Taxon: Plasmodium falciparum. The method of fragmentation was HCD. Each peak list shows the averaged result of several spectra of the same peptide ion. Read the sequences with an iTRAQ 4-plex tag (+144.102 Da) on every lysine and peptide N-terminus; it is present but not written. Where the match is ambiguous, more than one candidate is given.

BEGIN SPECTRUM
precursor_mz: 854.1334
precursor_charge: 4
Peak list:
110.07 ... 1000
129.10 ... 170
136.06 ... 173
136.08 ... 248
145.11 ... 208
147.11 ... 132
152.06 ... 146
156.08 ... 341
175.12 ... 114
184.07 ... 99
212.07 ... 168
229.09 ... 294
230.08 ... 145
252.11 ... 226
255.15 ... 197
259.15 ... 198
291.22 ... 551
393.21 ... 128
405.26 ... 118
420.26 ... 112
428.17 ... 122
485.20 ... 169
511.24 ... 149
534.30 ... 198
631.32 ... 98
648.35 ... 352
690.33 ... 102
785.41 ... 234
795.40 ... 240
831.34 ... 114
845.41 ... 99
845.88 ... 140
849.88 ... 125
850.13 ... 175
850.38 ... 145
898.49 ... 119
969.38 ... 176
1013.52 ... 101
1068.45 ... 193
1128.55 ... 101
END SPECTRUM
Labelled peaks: {"H immonium": 110.07, "y1": 291.22, "y4": 648.35, "NN internal": 229.09, "Y immonium": 136.08, "y12^2+": 795.40, "y5": 785.41, "HN internal": 252.11, "whole tag": 145.11, "y3": 534.30, "b1": 259.15, "b8": 1068.45, "b7": 969.38, "p-17^4+ M+1": 850.13, "b7^2+": 485.20, "b3": 511.24, "DN internal": 230.08, "p-17^4+ M+2": 850.38, "y5^2+": 393.21, "p-17^4+": 849.88, "b6^2+": 428.17, "y6": 898.49, "b13^2+": 831.34, "y2": 420.26, "y10^2+": 690.33, "y8": 1128.55, "y7": 1013.52, "y4-17": 631.32}
Ranked matches:
#1 NHDNDDNVHNNNNYPINHDDLHNNEK (0.99)
PTMs: only the fixed ones; Explained intensity: 76%; Bonds covered: 16 of 25